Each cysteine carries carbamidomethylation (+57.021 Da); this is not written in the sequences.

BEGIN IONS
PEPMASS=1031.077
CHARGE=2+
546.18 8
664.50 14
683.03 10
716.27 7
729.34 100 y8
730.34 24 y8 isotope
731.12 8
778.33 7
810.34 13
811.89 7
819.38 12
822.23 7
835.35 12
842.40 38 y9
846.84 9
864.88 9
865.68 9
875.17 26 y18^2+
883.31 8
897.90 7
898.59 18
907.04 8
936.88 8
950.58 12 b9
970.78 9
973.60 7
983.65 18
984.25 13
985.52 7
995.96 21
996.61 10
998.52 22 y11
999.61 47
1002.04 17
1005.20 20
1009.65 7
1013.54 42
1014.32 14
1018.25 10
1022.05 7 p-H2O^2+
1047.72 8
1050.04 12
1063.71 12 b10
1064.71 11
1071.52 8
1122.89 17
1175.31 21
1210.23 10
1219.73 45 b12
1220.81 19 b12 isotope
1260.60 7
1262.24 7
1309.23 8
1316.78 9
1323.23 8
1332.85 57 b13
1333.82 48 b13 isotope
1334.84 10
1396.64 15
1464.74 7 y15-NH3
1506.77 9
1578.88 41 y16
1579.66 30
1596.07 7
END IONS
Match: AQLGLPELQLGVIPGGGGTQR
Chance of being right: 0.90
Mods: none
Theoretical neutral mass: 2060.1378 Da
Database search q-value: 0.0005

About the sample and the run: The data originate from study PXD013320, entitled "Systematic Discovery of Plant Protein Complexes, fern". The sample derives from Ceratopteris richardii. Sample details: run type: fraction series; material: frond extract; extract: native extract, size exclusion chromatography. The protein sample was treated with trypsin for digestion. The mass spectrometer was Orbitrap Fusion. Fragment tolerance: 0.5 m/z.